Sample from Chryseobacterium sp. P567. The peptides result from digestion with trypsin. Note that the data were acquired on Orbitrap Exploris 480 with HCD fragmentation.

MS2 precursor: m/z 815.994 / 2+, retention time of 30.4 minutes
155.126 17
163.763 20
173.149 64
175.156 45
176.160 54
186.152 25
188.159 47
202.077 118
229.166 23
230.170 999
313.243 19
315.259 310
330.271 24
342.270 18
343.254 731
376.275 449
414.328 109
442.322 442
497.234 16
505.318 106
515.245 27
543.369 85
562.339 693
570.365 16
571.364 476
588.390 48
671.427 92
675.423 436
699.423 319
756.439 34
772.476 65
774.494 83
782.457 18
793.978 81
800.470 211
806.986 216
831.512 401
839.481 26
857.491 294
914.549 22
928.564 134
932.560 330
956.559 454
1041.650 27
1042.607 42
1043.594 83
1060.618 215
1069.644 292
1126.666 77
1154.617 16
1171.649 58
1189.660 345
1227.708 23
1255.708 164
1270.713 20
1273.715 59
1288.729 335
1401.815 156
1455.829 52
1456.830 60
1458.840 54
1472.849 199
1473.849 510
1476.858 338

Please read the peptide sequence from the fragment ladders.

Precursor neutral mass is 1629.973 Da (m/z 815.994, charge state 2+).

The y series is read from the C-terminus and starts from water plus a proton (19.018):
y1 376.275: +357.257 = K(+229.16)
y2 505.318: +129.043 = E
y3 562.339: +57.021 = G
y4 675.423: +113.084 = L/I
y5 774.494: +99.071 = V
y6 831.512: +57.018 = G
y7 932.560: +101.048 = T
y8 1060.618: +128.058 = Q
y9 1189.660: +129.042 = E
y10 1288.729: +99.069 = V
How far from the last y ion to MH+? 342.25 = L/I with the terminal +229.16

b series, N-terminal end first, starting from the mass of a proton (1.007):
b1 343.254: +342.247 = L/I with the terminal +229.16
b2 442.322: +99.068 = V
b3 571.364: +129.042 = E
b4 699.423: +128.059 = Q
b5 800.470: +101.047 = T
b6 857.491: +57.021 = G
b7 956.559: +99.068 = V
b8 1069.644: +113.085 = L/I
b9 1126.666: +57.022 = G
b10 1255.708: +129.042 = E
(MH+ - H2O) less the final b ion: 357.26 = K(+229.16)

The sequence assigned to this spectrum is [TMT6plex]-LVEQTGVIGEK[TMT6plex], and its computed mass is 1629.971 Da. The steps do not tell L from I, so the letters chosen there are not shown by the ladders.

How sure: very strong
Annotation: tag ion at 230.170 | a1 at 315.259 | b1 at 343.254 | y1 at 376.275 | a2 at 414.328 | b2 at 442.322 | y2 at 505.318 | a3 at 543.369 | y3 at 562.339 | b3 at 571.364 | a4 at 671.427 | y4 at 675.423 | b4 at 699.423 | a5 at 772.476 | y5 at 774.494 | b5-H2O at 782.457 | b5 at 800.470 | precursor-H2O(2+) at 806.986 | y6 at 831.512 | b6-H2O at 839.481 | b6 at 857.491 | y7-H2O at 914.549 | a7 at 928.564 | y7 at 932.560 | b7 at 956.559 | a8 at 1041.650 | y8-H2O at 1042.607 | y8-NH3 at 1043.594 | y8 at 1060.618 | b8 at 1069.644 | b9 at 1126.666 | y9-H2O at 1171.649 | y9 at 1189.660 | a10 at 1227.708 | b10 at 1255.708 | y10-H2O at 1270.713 | y10 at 1288.729